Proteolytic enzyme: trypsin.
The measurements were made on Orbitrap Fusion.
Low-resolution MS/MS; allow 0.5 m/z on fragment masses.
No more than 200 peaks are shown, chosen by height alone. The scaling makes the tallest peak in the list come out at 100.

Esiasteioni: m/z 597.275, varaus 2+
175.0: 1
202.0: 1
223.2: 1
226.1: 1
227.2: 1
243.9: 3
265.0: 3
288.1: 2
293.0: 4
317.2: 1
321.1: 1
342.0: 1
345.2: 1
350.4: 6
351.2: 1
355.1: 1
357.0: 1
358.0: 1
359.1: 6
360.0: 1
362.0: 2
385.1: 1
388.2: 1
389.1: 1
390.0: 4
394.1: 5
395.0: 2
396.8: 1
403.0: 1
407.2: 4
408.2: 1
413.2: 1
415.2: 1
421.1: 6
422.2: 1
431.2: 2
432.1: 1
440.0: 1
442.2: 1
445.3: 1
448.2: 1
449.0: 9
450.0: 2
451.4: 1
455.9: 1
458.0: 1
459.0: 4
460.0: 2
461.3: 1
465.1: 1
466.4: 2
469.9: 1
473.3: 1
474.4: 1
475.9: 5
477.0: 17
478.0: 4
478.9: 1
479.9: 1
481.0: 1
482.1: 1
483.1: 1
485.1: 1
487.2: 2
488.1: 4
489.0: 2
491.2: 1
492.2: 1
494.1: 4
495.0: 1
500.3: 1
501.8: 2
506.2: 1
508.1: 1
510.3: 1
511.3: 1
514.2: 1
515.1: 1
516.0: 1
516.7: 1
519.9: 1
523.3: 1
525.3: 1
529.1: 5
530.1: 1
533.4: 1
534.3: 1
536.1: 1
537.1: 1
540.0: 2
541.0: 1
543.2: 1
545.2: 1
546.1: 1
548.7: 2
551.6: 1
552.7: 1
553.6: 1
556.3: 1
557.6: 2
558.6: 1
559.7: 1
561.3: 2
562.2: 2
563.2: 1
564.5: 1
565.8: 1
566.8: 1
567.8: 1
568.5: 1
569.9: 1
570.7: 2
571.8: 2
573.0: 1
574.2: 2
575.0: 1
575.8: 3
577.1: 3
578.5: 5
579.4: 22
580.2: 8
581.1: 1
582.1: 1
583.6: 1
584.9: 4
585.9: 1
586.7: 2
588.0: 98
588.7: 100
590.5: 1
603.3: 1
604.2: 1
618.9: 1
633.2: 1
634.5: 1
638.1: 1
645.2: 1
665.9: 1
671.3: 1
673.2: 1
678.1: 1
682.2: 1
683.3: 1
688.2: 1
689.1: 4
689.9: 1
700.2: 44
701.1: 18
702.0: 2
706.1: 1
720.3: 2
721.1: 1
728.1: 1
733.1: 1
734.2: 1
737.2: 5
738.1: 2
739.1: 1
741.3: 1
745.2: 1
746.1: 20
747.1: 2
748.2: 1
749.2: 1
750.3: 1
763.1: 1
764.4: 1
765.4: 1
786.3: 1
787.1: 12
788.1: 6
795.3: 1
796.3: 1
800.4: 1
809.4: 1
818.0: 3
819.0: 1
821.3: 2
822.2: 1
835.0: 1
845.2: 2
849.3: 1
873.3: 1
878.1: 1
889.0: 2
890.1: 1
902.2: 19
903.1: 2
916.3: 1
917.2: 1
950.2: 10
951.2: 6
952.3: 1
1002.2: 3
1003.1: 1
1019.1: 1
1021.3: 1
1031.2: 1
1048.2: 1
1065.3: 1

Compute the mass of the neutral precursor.
1192.535 Da, which is the difference m/z − 1.00728 multiplied by 2.

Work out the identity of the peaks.
588.0: prec-H2O++, 700.2: y6+, 701.1: y6+ isotope, 477.0: b4-NH3+, 787.1: y7+, 950.2: y8+, 788.1: y7+ isotope, 951.2: y8+ isotope, 359.1: y3+, 394.1: y7++, 494.1: b4+, 390.0: b3-NH3+, 478.0: b4-NH3+ isotope, 689.1: b6-NH3+, 488.1: y4+, 407.2: b3+, 1002.2: b9-NH3+, 818.0: b7-NH3+, 243.9: b2+, 288.1: y2+, 408.2: b3+ isotope, 360.0: y3+ isotope, 819.0: b7-NH3+ isotope, 689.9: b6-NH3+ isotope, 1003.1: b9-NH3+ isotope, 495.0: b4+ isotope

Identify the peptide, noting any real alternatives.
QDYSPDEAIR, confident, 99%

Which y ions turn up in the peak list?
y2, y3, y4, y6, y7 and y8.

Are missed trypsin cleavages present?
Missed cleavages: none.

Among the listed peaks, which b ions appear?
b2, b3 and b4.

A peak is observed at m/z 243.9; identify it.
The ion observed at m/z 243.9 is b2+. It represents the first 2 residues (QD), charge 1+.